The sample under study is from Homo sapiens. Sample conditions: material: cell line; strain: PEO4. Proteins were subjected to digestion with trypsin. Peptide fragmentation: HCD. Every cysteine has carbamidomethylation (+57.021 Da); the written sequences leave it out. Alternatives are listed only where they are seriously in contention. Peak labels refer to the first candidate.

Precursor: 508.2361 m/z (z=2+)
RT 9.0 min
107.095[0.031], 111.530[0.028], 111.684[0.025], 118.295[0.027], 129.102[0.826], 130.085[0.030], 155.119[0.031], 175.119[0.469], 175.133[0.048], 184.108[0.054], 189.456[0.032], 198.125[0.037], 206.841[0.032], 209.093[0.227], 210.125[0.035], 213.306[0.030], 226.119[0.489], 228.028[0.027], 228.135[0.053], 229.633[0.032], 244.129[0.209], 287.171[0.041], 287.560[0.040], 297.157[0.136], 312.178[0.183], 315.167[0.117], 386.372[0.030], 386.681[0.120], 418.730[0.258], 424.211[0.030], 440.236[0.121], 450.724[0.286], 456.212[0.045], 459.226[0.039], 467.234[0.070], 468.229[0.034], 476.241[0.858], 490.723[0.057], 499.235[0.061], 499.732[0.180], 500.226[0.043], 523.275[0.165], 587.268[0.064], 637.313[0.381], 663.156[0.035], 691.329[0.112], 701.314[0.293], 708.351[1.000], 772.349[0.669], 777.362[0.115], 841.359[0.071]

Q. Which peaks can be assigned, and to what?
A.
y1: 175.119
b2-H2O: 226.119
b2: 244.129
a3: 287.171
b3-H2O: 297.157
y2: 312.178
b3: 315.167
y6++: 386.681
y7-CH4SO++: 418.730
y3: 440.236
y7++: 450.724
parent-CH4SO++: 476.241
parent-H2O++: 499.235
parent-NH3++: 499.732
y4-CH4SO: 523.275
y4: 587.268
y5-CH4SO: 637.313
y5: 701.314
y6-CH4SO: 708.351
y6: 772.349
b7-CH4SO: 777.362
b7: 841.359

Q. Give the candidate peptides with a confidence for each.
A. DKANM(ox)QHR (0.90)

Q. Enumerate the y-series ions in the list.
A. y1, y2, y3, y4, y5, y6 and y7.

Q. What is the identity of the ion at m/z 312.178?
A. mz=312.178; ion=y2; description=the last 2 residues (HR), charge 1+